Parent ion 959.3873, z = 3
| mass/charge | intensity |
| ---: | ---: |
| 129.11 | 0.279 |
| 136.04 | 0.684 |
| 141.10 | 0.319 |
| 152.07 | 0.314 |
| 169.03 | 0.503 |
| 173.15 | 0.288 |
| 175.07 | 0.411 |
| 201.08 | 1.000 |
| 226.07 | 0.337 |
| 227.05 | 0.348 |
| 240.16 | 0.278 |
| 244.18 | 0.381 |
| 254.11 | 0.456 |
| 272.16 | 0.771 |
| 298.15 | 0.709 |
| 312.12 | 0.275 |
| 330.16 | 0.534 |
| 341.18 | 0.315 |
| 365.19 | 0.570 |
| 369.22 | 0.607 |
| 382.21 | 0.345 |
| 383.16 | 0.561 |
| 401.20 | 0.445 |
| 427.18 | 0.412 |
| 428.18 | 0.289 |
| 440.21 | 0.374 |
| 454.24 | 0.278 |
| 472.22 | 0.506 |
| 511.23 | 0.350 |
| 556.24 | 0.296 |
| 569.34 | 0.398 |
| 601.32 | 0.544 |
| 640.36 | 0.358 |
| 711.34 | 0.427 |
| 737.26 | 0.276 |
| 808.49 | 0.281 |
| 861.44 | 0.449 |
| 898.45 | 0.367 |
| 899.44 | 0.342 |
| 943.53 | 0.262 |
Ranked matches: unknown
Measured neutral mass: 2875.140 Da

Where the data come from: Sample from Mus musculus. Tandem mass spectra were obtained on Orbitrap Fusion Lumos. The fragment scans are low resolution (about ±0.5 m/z).